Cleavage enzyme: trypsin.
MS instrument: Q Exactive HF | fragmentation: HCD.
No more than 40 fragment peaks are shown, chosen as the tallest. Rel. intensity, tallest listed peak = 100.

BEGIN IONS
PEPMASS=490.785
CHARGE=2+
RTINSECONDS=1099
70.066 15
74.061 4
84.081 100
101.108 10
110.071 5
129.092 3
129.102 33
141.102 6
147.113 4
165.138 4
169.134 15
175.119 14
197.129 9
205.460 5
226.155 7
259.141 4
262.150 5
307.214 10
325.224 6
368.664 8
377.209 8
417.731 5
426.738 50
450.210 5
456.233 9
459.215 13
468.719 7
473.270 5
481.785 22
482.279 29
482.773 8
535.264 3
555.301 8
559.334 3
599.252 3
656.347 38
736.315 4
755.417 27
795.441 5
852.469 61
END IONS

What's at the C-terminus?
That is arginine (R).

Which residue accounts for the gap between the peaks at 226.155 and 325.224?
Taking the difference yields 99.069, in agreement with valine (V), residue mass 99.068.

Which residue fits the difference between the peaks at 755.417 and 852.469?
They sit 97.052 apart, and that matches proline (P) (residue mass 97.053).

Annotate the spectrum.
175.119: y1 +R, 262.150: y2 +S, 456.233: y3 +H[Carbamidomethyl], 555.301: y4 +V, 656.347: y5 +T, 755.417: y6 +V, 852.469: y7 +P, 426.738: y7^2+, 226.155: b2 +KP, 325.224: b3 +V, 417.731: y7-H2O^2+, 307.214: b3-H2O, 101.108: a1, 481.785: prec-H2O^2+, 169.134: internal PV-CO, 197.129: internal PV, 70.066: imm(P), 74.061: imm(T), 84.081: imm(K-NH3), 110.071: imm(H)

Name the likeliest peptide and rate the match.
KPVTVH[Carbamidomethyl]SR - 90%